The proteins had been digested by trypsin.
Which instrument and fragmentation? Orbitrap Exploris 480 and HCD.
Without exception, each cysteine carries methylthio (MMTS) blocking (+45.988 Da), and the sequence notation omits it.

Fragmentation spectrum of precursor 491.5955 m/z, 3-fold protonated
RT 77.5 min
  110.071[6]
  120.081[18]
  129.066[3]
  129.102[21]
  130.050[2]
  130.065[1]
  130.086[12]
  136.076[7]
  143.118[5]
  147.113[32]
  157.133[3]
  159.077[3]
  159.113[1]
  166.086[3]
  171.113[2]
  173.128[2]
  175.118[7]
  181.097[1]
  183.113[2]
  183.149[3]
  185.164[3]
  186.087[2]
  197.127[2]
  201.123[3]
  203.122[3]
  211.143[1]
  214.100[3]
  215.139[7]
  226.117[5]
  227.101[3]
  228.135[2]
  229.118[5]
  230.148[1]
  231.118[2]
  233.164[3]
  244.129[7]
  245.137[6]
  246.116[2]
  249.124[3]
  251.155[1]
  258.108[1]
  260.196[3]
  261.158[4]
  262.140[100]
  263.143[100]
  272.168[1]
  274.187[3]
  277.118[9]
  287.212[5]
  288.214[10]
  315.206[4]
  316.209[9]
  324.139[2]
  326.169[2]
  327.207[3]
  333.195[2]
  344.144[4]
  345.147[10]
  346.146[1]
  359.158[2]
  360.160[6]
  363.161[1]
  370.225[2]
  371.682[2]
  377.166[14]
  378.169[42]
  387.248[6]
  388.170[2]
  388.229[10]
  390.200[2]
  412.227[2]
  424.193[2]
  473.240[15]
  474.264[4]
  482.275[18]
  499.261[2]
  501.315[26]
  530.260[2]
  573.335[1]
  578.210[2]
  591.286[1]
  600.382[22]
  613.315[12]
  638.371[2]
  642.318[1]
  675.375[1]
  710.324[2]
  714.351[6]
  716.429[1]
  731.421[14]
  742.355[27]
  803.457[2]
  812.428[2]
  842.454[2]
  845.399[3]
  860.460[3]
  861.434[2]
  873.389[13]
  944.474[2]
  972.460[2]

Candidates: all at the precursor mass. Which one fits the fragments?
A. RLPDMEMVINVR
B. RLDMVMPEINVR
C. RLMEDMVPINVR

Selected: A, RLPDMEMVINVR.

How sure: 99%
Fragment assignments:
ion	m/z
y1	175.118
y2	274.187
int. LPD	326.169
int. EMV	360.160
b6++	371.682
y3	388.229
int. EMVI	473.240
b4	482.275
y4	501.315
b10-H2O++	591.286
y5	600.382
b5	613.315
y6	731.421
b6	742.355
y7-H2O	842.454
a7	845.399
y7	860.460
b7	873.389
a8	944.474
b8	972.460